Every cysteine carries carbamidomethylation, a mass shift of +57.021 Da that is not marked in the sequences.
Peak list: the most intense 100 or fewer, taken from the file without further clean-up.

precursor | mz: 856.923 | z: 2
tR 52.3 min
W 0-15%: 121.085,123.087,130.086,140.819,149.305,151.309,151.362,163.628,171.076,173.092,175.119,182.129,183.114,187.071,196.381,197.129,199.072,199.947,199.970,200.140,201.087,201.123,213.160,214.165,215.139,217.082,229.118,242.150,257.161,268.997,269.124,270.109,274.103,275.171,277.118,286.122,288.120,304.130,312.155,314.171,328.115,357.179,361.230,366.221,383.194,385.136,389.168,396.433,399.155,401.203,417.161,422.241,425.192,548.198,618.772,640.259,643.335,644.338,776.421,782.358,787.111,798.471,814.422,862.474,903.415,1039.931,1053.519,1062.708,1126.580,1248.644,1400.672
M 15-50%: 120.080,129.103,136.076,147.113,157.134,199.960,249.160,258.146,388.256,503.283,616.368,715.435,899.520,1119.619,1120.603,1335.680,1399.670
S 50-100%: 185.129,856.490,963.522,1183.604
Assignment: IAESEGYTM[Oxidation]VLDLQK 0.99
Modified residues: oxidation on M9
Intensity explained: 62%
Cleavages seen: 13 of 14
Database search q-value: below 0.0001
Protein match: Outer membrane protein (FUT82_11225, A0A0B7GUJ8)
Location: 133-147
Precursor neutral mass: 1711.831 Da
Residues the ladder does not order: I1-A2
Annotation: 147.113 is y1; 275.171 is y2; 388.256 is y3; 503.283 is y4; 616.368 is y5; 715.435 is y6; 862.474 is y7; 963.522 is y8; 1126.580 is y9; 1183.604 is y10; 1399.670 is y12; 185.129 is b2; 314.171 is b3; 401.203 is b4; 129.103 is y1-H2O; 130.086 is y1-NH3; 257.161 is y2-H2O; 258.146 is y2-NH3; 798.471 is y7-CH4SO; 899.520 is y8-CH4SO; 1248.644 is y11-CH4SO; 1335.680 is y12-CH4SO; 383.194 is b4-H2O; 157.134 is a2; 173.092 is internal-AE-CO; 187.071 is internal-EG; 199.072 is internal-ES-H2O; 201.087 is internal-AE; 201.123 is internal-LD-CO; 213.160 is internal-VL; 217.082 is internal-ES; 229.118 is internal-LD; 242.150 is internal-LQ; 270.109 is internal-AES-H2O; 274.103 is internal-SEG; 288.120 is internal-AES; 357.179 is internal-DLQ; 417.161 is internal-AESE; 136.076 is immonium Y; 214.165 is internal-VL 13C; 1400.672 is y12 13C

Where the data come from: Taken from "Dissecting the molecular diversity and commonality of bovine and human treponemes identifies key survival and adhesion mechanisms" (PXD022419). Sample details: organism: Treponema phagedenis; material: cell pellet. Digested with trypsin. Analysis was carried out on Q Exactive.